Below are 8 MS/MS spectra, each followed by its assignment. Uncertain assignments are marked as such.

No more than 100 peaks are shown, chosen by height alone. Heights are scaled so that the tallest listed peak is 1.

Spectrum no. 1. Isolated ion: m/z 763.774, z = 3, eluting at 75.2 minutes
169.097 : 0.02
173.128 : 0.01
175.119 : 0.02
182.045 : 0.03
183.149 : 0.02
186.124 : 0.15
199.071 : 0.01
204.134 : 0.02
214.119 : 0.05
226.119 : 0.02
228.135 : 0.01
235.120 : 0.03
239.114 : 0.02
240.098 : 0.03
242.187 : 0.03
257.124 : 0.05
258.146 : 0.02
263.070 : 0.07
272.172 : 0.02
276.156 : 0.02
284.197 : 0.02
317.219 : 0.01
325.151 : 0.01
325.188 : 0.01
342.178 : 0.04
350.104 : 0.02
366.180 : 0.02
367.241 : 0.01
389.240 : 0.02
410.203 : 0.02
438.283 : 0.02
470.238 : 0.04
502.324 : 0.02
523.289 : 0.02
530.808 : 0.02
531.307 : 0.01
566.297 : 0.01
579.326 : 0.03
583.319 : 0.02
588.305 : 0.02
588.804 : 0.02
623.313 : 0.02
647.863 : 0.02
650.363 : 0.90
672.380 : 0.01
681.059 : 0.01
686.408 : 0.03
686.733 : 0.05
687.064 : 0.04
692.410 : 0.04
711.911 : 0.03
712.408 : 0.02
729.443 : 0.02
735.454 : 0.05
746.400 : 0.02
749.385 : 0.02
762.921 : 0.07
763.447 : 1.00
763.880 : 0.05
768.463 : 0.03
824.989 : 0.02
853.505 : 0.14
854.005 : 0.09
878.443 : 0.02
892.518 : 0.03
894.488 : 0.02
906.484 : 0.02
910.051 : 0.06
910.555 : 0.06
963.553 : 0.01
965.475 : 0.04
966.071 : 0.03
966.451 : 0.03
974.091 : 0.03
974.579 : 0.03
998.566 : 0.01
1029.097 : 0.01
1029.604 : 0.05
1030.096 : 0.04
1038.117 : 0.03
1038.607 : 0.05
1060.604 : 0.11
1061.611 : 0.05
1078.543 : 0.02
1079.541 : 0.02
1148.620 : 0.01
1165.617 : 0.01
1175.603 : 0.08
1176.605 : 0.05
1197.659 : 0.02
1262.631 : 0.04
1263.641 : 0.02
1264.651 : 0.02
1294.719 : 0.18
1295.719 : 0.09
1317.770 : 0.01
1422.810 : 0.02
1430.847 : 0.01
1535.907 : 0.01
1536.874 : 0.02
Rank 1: NVQQIGILKPHPAYVQLLEK at M+1 - probable, 90%
Matched intensity: 52%
Fragment assignments:
ion	m/z
a2	186.124
b2	214.119
y2-18	258.146
y2	276.156
internal-IGI	284.197
b3-17	325.151
b3	342.178
y3	389.240
b4	470.238
y4	502.324
y9^2+	530.808
y9^2+ isotope	531.307
b5-17	566.297
b5	583.319
b6-17	623.313
y11^2+	647.863
y18^3+	692.410
y12^2+	711.911
y12^2+ isotope	712.408
y6	729.443
precursor^3+	763.447
y13^2+	768.463
y14^2+	824.989
y15^2+	853.505
y15^2+ isotope	854.005
y7	892.518
y16^2+	910.051
y16^2+ isotope	910.555
y8	963.553
y17^2+	974.091
b18-17^2+	998.566
y18-18^2+	1029.097
y18-17^2+	1029.604
y18^2+	1038.117
y9	1060.604
y9 isotope	1061.611
y10	1197.659
y11	1294.719
y11 isotope	1295.719
y12	1422.810
y13	1535.907

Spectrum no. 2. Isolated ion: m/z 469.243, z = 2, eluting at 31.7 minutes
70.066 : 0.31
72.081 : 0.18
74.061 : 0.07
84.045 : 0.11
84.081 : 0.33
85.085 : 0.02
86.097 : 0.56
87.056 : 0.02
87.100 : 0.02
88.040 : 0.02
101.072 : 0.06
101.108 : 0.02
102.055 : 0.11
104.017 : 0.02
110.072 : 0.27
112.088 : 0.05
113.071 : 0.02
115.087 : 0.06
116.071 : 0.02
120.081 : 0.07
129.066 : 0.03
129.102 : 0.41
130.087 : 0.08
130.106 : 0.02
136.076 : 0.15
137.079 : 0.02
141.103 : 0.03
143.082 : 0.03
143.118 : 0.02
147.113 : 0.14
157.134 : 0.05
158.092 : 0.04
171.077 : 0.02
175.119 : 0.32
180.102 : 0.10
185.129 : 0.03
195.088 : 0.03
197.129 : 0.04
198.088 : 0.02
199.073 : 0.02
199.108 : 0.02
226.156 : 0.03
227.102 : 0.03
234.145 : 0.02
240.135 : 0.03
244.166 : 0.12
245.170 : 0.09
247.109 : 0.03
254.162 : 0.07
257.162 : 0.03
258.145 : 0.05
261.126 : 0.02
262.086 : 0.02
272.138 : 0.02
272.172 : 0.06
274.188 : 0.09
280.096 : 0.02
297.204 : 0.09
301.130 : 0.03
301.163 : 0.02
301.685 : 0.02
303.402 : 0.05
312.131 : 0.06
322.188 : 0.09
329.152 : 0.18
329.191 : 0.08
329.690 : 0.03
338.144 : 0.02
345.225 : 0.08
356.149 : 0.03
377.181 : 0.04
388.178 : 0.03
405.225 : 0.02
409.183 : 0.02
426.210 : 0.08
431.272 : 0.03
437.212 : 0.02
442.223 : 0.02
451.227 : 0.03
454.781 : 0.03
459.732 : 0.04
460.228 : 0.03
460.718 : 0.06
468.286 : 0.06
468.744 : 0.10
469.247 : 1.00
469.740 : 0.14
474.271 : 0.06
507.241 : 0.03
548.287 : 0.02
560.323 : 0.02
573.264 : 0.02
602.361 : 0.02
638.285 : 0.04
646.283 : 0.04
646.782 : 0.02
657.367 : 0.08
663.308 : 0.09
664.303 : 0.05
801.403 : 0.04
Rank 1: LAC[Trioxidation]KEAVR - probable, 90%
Matched intensity: 42%
Fragment assignments:
ion	m/z
imm. V	72.081
imm. E-18	84.045
imm. K-17	84.081
imm. K-17 isotope	85.085
imm. L/I	86.097
imm. L/I isotope	87.100
imm. K	101.108
imm. E	102.055
imm. R-17	112.088
a2	157.134
y1-17	158.092
y1	175.119
b2	185.129
y2-17	257.162
y2	274.188
y5^2+	301.685
y3	345.225
y6^2+	377.181
precursor^2+	469.247
y4	474.271
y5	602.361
b6-18	646.283
b6	664.303

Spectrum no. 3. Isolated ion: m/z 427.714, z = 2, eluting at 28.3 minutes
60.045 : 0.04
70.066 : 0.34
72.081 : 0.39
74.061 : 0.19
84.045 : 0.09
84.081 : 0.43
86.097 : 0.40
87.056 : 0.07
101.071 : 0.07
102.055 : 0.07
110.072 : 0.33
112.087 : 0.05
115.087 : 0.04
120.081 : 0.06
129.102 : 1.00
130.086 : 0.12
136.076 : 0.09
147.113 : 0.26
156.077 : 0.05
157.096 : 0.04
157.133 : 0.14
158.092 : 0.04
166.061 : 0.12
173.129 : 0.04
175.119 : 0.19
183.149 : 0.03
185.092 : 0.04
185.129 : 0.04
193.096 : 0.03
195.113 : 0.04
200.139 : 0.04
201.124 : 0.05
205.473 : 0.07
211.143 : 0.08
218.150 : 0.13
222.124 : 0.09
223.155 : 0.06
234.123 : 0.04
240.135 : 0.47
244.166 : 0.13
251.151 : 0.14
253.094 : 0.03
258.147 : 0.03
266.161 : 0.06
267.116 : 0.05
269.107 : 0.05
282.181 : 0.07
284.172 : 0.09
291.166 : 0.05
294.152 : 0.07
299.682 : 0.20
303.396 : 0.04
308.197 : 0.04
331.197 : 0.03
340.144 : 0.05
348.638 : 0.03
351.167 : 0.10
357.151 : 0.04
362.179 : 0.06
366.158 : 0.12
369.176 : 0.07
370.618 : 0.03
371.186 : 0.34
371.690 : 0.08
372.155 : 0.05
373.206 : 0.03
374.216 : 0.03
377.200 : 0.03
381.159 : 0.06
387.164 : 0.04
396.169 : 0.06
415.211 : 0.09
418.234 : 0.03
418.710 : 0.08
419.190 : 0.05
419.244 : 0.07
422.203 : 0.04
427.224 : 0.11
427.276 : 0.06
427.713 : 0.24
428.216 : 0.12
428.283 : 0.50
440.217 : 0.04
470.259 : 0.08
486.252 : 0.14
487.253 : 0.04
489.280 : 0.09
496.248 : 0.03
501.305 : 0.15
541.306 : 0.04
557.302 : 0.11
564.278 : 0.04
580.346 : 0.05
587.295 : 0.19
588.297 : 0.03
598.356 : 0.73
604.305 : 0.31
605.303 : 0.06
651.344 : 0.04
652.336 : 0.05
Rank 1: [Glu->pyro-Glu]-EGVTAMHK - likely, 65% or other - unlikely, 35%
Fragment assignments:
ion	m/z
imm. V	72.081
imm. T	74.061
a1	84.045
imm. K-17	84.081
imm. E	102.055
imm. H	110.072
y1-18	129.102
y1-17	130.086
y1	147.113
a3	240.135
internal-GVT	258.147
y2-18	266.161
y2	284.172
y5^2+	294.152
internal-AMH	340.144
b4-18	351.167
b4	369.176
y3	415.211
precursor-18^2+	418.710
b5-18	422.203
precursor^2+	427.713
precursor^2+ isotope	428.216
b5	440.217
y4	486.252
y4 isotope	487.253
y5	587.295
y5 isotope	588.297

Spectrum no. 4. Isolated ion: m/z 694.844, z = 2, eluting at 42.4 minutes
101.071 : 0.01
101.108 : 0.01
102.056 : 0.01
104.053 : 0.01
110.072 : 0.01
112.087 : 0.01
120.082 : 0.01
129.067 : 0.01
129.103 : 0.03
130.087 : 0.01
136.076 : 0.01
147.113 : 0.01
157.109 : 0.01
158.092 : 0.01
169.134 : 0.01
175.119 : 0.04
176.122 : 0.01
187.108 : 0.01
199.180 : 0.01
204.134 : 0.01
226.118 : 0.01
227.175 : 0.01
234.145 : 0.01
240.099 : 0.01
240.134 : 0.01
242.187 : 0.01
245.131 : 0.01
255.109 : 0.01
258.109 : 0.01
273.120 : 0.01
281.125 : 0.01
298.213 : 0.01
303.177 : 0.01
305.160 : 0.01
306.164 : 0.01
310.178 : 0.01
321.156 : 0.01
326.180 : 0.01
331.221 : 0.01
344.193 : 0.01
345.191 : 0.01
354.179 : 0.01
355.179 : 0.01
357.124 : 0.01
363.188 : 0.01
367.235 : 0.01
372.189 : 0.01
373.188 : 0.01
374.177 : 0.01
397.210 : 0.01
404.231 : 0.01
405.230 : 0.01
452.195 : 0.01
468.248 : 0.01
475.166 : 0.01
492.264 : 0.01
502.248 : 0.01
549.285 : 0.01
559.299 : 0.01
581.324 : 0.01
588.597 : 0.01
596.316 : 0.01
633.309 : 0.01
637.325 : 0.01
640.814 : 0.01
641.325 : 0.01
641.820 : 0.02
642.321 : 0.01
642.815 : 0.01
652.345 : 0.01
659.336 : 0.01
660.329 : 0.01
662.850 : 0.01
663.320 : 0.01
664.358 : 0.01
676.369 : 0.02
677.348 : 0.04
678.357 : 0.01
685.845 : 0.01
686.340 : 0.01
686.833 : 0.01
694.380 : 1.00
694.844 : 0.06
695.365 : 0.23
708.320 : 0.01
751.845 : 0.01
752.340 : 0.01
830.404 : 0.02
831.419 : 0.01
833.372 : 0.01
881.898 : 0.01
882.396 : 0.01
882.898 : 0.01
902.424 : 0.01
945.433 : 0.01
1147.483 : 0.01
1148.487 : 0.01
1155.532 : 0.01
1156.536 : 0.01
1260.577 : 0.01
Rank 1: KLSDDPC[Propionamide]PVESK - likely, 75% or other - unlikely, 25%
Fragment assignments:
ion	m/z
a1	101.108
imm. E	102.056
y1-18	129.103
y1-17	130.087
y1	147.113
y2	234.145
b2	242.187
y3	363.188
precursor^2+	694.844
y7	830.404
y8	945.433
y10	1147.483
y10 isotope	1148.487
b10	1155.532
b10 isotope	1156.536
y11	1260.577

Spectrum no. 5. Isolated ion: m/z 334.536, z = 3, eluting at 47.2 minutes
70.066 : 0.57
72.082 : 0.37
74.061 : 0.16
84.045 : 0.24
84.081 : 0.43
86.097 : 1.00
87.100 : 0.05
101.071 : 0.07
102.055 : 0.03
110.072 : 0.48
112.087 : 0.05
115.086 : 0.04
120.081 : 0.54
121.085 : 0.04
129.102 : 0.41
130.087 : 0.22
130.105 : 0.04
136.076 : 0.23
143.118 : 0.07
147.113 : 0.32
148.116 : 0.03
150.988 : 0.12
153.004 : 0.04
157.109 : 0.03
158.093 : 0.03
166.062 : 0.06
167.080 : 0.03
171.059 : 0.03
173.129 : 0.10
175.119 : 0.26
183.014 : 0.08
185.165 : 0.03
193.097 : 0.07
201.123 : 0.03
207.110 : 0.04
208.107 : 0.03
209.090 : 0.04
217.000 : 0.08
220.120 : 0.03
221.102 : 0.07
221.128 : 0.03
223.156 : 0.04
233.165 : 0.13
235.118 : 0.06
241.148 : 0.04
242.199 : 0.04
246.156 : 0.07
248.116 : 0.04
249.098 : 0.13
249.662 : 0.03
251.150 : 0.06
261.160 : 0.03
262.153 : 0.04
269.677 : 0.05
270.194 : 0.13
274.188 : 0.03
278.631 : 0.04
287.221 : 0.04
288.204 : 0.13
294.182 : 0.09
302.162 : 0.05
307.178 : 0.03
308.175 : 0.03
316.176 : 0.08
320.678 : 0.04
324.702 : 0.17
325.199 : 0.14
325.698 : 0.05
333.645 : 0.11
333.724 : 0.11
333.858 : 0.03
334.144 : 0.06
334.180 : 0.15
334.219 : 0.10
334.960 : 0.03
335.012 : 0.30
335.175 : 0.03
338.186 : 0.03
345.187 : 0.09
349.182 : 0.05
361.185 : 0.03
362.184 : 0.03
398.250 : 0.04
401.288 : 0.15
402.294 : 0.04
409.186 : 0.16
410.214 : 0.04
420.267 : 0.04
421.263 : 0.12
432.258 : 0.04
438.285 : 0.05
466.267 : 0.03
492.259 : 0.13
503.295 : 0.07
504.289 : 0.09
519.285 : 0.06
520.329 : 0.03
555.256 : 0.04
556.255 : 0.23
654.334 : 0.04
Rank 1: RLQT[Dehydrated]QVFK - possible, 60% or other - possible, 40%
Fragment assignments:
ion	m/z
imm. V	72.082
y1^2+	74.061
imm. Q-17	84.045
imm. K-17	84.081
imm. L/I	86.097
imm. L/I isotope	87.100
imm. Q	101.071
imm. R-17	112.087
imm. F	120.081
imm. F isotope	121.085
y1-18	129.102
y1-17	130.087
y1-18 isotope	130.105
y1	147.113
y1 isotope	148.116
b4^2+	241.148
a2	242.199
y4^2+	261.160
b2	270.194
y2	294.182
b3	398.250
y4-17	504.289

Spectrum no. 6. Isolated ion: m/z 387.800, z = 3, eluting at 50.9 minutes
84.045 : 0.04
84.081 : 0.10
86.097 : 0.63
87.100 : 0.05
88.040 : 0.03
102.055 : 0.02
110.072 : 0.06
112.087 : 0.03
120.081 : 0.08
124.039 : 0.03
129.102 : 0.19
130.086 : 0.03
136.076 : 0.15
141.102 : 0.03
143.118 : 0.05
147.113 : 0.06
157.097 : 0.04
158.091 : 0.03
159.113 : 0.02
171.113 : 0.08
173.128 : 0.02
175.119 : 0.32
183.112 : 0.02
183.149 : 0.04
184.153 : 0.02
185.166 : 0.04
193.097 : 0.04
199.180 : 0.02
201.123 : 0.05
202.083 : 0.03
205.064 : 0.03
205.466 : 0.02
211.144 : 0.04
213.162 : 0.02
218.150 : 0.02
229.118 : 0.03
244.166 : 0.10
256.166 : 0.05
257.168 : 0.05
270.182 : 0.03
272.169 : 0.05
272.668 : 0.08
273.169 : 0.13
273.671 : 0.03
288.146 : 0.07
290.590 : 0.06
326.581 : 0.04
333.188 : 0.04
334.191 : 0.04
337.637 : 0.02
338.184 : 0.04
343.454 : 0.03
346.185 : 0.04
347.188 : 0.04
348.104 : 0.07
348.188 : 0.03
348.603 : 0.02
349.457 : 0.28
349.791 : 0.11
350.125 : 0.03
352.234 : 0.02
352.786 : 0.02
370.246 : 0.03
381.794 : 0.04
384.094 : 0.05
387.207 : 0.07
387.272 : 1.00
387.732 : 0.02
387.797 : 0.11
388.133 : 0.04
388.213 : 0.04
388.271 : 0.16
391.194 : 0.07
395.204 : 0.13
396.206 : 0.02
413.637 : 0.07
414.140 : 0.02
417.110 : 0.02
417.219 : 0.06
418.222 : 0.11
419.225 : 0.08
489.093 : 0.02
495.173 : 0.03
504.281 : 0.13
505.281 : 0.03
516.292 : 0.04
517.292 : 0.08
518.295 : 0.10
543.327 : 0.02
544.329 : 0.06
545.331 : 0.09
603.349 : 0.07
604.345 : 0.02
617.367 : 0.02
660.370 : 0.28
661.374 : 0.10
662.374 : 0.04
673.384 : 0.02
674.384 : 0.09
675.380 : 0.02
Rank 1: DGYDYDGYR plus a calcium ion in place of two protons (+37.947 Da), site not determined - likely, 75% or other - unlikely, 25%
Fragment assignments:
ion	m/z
a1	88.040
imm. R-17	112.087
imm. Y	136.076
y1-17	158.091
y1	175.119
y2	338.184
y8^3+	349.457
y8^3+ isotope	349.791
y8^3+ 2nd isotope	350.125
precursor-18^3+	381.794
precursor^3+	387.797
precursor^3+ isotope	388.133
y3	395.204
y3 isotope	396.206
y6^2+	413.637
y6^2+ isotope	414.140
b4	489.093
y7^2+	495.173

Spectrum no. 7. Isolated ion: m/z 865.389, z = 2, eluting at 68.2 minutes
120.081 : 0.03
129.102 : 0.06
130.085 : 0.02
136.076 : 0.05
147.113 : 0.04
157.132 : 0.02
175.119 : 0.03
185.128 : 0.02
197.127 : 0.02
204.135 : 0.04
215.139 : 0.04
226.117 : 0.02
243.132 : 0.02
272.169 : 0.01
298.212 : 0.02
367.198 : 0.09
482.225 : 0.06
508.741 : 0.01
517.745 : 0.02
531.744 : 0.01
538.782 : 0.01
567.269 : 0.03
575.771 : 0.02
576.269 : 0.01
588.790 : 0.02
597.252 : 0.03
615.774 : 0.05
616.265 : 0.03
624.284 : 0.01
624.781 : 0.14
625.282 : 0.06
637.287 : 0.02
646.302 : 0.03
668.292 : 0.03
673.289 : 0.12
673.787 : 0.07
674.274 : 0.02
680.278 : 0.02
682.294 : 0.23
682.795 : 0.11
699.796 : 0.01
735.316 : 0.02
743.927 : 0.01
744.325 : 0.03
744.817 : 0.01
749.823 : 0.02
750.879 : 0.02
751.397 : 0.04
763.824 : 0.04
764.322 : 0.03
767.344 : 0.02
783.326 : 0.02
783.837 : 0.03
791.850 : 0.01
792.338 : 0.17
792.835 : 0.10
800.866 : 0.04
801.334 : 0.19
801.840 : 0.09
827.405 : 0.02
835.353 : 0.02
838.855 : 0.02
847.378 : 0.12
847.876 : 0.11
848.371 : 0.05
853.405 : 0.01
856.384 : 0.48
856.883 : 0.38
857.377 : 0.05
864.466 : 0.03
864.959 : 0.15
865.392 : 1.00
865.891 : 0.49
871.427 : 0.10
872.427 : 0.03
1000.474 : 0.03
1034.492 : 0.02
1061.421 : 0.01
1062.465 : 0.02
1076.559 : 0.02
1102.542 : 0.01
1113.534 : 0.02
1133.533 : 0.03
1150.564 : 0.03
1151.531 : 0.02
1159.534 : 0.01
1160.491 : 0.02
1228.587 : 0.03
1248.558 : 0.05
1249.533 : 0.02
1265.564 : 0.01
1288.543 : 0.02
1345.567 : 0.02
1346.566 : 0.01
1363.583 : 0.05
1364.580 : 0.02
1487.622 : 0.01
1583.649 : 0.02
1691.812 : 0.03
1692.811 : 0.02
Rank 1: none found

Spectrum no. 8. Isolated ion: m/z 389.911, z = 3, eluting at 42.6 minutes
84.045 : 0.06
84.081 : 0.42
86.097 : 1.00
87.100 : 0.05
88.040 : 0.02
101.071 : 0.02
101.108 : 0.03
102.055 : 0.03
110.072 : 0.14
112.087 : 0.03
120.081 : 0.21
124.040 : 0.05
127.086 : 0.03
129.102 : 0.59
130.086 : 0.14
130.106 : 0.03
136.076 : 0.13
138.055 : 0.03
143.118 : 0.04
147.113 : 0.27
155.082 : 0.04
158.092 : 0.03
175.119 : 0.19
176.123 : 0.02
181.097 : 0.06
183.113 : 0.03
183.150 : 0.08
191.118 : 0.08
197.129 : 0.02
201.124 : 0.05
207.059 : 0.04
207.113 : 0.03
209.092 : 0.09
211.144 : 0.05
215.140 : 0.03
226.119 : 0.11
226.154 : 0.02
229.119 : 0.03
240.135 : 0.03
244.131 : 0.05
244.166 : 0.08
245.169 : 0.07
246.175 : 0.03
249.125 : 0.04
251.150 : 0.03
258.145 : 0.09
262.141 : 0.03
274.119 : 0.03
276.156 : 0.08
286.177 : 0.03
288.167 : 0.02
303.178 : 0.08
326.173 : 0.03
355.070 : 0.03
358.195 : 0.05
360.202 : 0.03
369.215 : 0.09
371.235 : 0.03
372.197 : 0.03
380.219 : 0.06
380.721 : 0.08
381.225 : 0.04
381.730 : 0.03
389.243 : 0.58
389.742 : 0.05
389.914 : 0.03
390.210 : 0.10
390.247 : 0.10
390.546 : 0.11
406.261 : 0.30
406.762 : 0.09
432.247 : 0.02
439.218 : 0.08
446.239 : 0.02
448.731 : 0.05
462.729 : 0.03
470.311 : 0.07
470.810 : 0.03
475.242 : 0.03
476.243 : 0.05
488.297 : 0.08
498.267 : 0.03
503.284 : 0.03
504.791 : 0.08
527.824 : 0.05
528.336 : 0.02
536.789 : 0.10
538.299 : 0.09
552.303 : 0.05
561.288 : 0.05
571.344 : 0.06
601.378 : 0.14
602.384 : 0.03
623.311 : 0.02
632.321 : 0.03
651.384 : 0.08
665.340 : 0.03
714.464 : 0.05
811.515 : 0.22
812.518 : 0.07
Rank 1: IDKPILK[Carbamidomethyl]AGR - likely, 75% or other - unlikely, 25%
Fragment assignments:
ion	m/z
imm. K-17	84.081
imm. L/I	86.097
imm. L/I isotope	87.100
imm. D	88.040
imm. K	101.108
imm. R-17	112.087
y1-17	158.092
y1	175.119
y1 isotope	176.123
a2	201.124
b2	229.119
y3	303.178
precursor^3+	389.914
y7^2+	406.261
y7^2+ isotope	406.762
y8^2+	470.311
y8^2+ isotope	470.810
y4	488.297
y9^2+	527.824
y5	601.378
y5 isotope	602.384
y6	714.464
y7	811.515
y7 isotope	812.518

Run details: This one is from Homo sapiens. Proteolysis was carried out with trypsin. Instrument and fragmentation method: Q Exactive HF, HCD.